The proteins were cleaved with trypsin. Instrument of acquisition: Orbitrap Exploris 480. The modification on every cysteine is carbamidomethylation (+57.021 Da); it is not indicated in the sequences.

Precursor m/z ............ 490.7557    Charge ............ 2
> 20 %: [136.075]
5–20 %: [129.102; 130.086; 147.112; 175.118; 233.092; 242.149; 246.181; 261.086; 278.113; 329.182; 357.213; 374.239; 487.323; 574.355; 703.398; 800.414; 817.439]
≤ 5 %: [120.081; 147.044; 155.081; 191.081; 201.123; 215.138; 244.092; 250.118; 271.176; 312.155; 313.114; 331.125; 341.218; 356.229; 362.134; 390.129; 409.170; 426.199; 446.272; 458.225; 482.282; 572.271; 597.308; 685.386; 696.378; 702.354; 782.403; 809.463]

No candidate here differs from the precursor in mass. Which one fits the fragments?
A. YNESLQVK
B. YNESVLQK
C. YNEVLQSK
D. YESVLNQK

It is A, YNESLQVK.

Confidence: 0.99
Annotation: y1 at 147.112, y2 at 246.181, y3 at 374.239, y4 at 487.323, y5 at 574.355, y6 at 703.398, y7 at 817.439, b2 at 278.113, y1-H2O at 129.102, y1-NH3 at 130.086, y3-H2O at 356.229, y3-NH3 at 357.213, y6-H2O at 685.386, y7-NH3 at 800.414, b2-NH3 at 261.086, b3-NH3 at 390.129, a2 at 250.118, SL internal at 201.123, LQ internal at 242.149, NE internal at 244.092, NES-H2O internal at 313.114, SLQ internal at 329.182, NES internal at 331.125, LQV internal at 341.218, ESLQ internal at 458.225, Imm-Y at 136.075